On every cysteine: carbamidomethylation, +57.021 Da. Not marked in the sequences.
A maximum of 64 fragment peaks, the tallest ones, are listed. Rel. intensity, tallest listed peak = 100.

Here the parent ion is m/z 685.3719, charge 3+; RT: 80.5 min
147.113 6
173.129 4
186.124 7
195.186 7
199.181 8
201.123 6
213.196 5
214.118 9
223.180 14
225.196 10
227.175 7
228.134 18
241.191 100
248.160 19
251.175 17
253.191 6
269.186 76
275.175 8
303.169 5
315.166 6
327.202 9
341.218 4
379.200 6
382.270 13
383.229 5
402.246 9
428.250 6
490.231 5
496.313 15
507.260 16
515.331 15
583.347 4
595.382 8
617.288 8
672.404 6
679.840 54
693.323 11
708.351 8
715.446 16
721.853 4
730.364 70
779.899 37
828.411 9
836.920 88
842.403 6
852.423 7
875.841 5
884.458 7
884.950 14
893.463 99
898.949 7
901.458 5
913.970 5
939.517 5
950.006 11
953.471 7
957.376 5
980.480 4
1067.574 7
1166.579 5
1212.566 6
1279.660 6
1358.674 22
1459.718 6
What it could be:
1) (+42.01)-LLLNVTPTVRPDADQMTK (almost certain)
Modified residues: acetylation on the N-terminus
Elemental formula: C89H152N24O29S
Monoisotopic mass: 2053.0878 Da
Mass error: +3.0 ppm
Bond coverage: 11 of 17
From protein: SCY1-like protein 2 (SCYL2, Q6P3W7)
Organism: Homo sapiens
Observed mass: 2053.094 Da
Labelled peaks: 147.113: y1; 173.129: int(VT-CO); 186.124: int(NV-CO); 199.181: int(LL-CO); 201.123: int(VT); 214.118: int(NV); 227.175: int(LL); 228.134: int(LN); 241.191: a2; 248.160: y2; 251.175: b2-H2O; 269.186: b2; 315.166: int(NVT); 327.202: int(LNV); 341.218: int(LLN); 379.200: y3; 382.270: b3; 428.250: int(LNVT); 490.231: y4-NH3; 496.313: b4; 507.260: y4; 595.382: b5; 679.840: y12++; 693.323: y6; 721.853: y13-NH3++; 730.364: y13++; 779.899: y14++; 828.411: y15-NH3++; 836.920: y15++; 884.458: y16-H2O++; 884.950: y16-NH3++; 893.463: y16++; 950.006: y17++; 1358.674: y12; 1459.718: y13

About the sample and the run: Taxonomy: Homo sapiens. Protease for the digest: trypsin. Method used for fragmentation: HCD.